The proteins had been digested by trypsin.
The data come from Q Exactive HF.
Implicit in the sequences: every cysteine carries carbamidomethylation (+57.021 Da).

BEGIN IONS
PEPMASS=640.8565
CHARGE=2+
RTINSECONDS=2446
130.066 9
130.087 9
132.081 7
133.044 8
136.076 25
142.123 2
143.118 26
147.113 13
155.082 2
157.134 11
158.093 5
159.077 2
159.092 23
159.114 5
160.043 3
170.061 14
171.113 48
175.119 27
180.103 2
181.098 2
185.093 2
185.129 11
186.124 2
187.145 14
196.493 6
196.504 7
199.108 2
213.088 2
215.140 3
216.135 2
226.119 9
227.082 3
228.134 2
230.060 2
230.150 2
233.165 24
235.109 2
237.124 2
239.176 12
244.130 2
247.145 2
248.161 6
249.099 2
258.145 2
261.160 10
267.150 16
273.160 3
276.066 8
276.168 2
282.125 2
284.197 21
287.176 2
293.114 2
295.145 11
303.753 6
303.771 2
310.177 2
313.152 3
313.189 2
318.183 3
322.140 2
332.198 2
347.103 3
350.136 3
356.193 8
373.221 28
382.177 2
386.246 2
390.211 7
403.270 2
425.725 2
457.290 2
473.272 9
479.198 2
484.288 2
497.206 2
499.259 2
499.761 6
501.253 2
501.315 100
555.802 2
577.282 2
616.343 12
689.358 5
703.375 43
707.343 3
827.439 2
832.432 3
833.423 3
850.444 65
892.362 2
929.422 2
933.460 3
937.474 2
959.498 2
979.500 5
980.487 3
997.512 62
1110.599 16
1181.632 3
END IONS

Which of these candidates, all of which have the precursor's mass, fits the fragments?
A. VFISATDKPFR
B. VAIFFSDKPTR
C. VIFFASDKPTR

B (VAIFFSDKPTR).

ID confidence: 99%
Fragment annotation:
m/z 143.118: a2
m/z 157.134: int(AI-CO)
m/z 158.093: y1-NH3
m/z 171.113: b2
m/z 175.119: y1
m/z 181.098: int(PT-H2O)
m/z 185.129: int(AI)
m/z 199.108: int(PT)
m/z 216.135: int(DK-CO)
m/z 233.165: int(IF-CO)
m/z 235.109: int(FS)
m/z 244.130: int(DK)
m/z 261.160: int(IF)
m/z 267.150: int(FF-CO)
m/z 276.168: y2
m/z 284.197: b3
m/z 295.145: int(FF)
m/z 332.198: int(AIF)
m/z 350.136: int(FSD)
m/z 356.193: y3-NH3
m/z 373.221: y3
m/z 382.177: int(FFS)
m/z 425.725: y7 2+
m/z 484.288: y4-NH3
m/z 497.206: int(FFSD)
m/z 499.259: y8 2+
m/z 501.315: y4
m/z 555.802: y9 2+
m/z 616.343: y5
m/z 703.375: y6
m/z 832.432: y7-H2O
m/z 833.423: y7-NH3
m/z 850.444: y7
m/z 979.500: y8-H2O
m/z 980.487: y8-NH3
m/z 997.512: y8
m/z 1110.599: y9
m/z 1181.632: y10